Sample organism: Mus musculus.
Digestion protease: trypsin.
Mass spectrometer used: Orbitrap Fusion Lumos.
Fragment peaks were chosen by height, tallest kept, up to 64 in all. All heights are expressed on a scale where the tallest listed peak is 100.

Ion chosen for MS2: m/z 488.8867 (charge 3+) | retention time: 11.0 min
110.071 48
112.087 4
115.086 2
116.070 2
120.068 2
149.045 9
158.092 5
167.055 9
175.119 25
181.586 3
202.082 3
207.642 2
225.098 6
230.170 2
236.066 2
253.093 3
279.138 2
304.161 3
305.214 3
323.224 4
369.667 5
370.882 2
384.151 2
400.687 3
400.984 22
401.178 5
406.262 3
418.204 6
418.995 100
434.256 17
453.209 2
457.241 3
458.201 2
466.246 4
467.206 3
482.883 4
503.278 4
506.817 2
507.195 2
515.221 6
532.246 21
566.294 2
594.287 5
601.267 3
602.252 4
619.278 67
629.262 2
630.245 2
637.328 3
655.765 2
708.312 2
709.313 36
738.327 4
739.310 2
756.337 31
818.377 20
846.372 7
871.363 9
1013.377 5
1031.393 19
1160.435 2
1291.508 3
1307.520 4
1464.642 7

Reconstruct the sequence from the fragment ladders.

From precursor m/z 488.8867 and charge 3+, the neutral mass comes to 1463.638 Da.

Start at 19.018 (water plus a proton) and follow the y series from the C-terminus:
y1 175.119: +156.101 = R
y2 304.161: +129.042 = E
y3 418.204: +114.043 = N
y4 532.246: +114.042 = N
y5 619.278: +87.032 = S
y6 756.337: +137.059 = H
y7 871.363: +115.026 = D
y8 1031.393: +160.030 = C(+57.02)
Subtract the last y ion from the whole peptide (MH+): 433.25 = E with the terminal +304.21

b fragments, read from the N-terminus, starting with one proton (1.007):
b1 434.256: +433.249 = E with the terminal +304.21
b2 594.287: +160.031 = C(+57.02)
b3 709.313: +115.026 = D
b4 846.372: +137.059 = H

Peptide match [+304.2071]-EC[+57.0215]DHSNNER; calc. mass 1463.638 Da.

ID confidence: 99%
Assignments: 110.071 [H immonium], 112.087 [R-NH3 immonium], 158.092 [y1-NH3], 175.119 [y1], 202.082 [int SN], 225.098 [int HS], 253.093 [int DH], 304.161 [y2], 305.214 [cleaved tag], 369.667 [y6-H2O++], 401.178 [y3-NH3], 406.262 [a1], 418.204 [y3], 434.256 [b1], 458.201 [b5-H2O++], 467.206 [b5++], 482.883 [prec-H2O+++], 507.195 [y8-H2O++], 515.221 [y4-NH3], 532.246 [y4], 566.294 [a2], 594.287 [b2], 601.267 [y5-H2O], 602.252 [y5-NH3], 619.278 [y5], 709.313 [b3], 738.327 [y6-H2O], 739.310 [y6-NH3], 756.337 [y6], 818.377 [a4], 846.372 [b4], 871.363 [y7], 1013.377 [y8-H2O], 1031.393 [y8], 1464.642 [prec]